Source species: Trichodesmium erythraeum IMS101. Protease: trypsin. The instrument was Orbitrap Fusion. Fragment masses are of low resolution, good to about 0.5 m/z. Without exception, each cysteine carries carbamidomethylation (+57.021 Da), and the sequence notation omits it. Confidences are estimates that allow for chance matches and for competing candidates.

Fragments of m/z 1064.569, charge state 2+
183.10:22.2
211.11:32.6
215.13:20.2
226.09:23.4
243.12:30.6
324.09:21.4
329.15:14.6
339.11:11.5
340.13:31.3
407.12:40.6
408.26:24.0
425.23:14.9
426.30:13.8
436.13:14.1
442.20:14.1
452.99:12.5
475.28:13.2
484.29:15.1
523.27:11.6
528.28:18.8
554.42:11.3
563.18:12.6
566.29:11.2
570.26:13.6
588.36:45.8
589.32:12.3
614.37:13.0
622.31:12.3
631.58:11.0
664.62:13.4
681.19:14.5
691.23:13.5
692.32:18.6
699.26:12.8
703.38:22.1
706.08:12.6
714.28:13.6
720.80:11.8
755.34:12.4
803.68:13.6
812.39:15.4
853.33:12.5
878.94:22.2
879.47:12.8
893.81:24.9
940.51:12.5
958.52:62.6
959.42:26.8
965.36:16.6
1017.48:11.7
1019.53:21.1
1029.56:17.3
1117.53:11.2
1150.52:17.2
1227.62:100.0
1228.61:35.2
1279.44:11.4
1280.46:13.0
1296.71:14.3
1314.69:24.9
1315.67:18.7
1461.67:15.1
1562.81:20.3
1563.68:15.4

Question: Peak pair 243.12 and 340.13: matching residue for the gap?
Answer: Observed difference: 97.01. Matching residue: proline (P). Residue mass: 97.05.

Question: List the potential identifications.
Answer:
#1 NQPLLTFSPTAPSADLGSAIK | 99%

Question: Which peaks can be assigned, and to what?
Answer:
215.13,a2
226.09,b2-NH3
243.12,b2
340.13,b3
425.23,a4
436.13,b4-NH3
475.28,y5
566.29,b5
588.36,y6
589.32,y6 M+1
614.37,y13++
703.38,y7
940.51,y10-H2O
958.52,y10
959.42,y10 M+1
1029.56,y11
1227.62,y13
1228.61,y13 M+1
1296.71,y14-H2O
1314.69,y14
1315.67,y14 M+1
1461.67,y15
1562.81,y16
1563.68,y16 M+1

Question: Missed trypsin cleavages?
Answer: Missed cleavages: none.

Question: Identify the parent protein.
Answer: Chromosome segregation ATPase-like protein (Tery_1351, Q116B0), residues 86 to 106.